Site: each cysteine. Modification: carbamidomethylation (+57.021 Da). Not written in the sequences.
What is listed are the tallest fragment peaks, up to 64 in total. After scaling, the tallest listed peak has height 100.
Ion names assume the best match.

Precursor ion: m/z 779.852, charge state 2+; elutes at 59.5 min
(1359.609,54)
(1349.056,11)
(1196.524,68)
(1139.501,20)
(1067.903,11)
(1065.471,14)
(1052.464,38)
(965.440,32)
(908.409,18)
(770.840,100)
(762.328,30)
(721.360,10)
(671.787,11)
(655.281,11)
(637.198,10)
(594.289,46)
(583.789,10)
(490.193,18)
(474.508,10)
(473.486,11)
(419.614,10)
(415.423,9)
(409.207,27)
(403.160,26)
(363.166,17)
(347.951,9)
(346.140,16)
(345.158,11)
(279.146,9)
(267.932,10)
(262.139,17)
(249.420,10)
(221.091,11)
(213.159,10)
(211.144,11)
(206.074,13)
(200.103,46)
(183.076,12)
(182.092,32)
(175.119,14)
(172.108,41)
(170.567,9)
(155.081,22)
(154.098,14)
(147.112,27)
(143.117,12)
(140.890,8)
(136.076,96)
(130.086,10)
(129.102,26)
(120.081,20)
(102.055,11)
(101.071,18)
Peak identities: 770.840 [parent-H2O²⁺] | 136.076 [Imm-Y] | 1196.524 [y11] | 1359.609 [y12] | 200.103 [b2] | 594.289 [y5] | 172.108 [a2] | 1052.464 [y9] | 965.440 [y8] | 182.092 [b2-H2O] | 409.207 [y3] | 147.112 [y1] | 129.102 [y1-H2O] | 403.160 [b4-NH3] | 1139.501 [y10] | 120.081 [Imm-F] | 490.193 [b5-NH3] | 908.409 [y7] | 101.071 [a1] | 262.139 [y2] | 363.166 [b3] | 346.140 [b3-NH3] | 183.076 [b2-NH3] | 221.091 [internal YG] | 345.158 [b3-H2O] | 671.787 [y12-NH3²⁺] | 130.086 [y1-NH3]
Call: QAYGSSGQWGQFDK, high
Formula: C69H95N19O23 | Explained intensity: 74% | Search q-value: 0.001 | Precursor neutral mass: 1557.689 Da | Termini: one end was not made by the enzyme

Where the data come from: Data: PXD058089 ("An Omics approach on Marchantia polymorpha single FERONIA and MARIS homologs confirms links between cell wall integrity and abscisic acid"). Taxon: Marchantia polymorpha. Enzyme: trypsin. Note that the data were acquired on Q Exactive Plus with HCD fragmentation.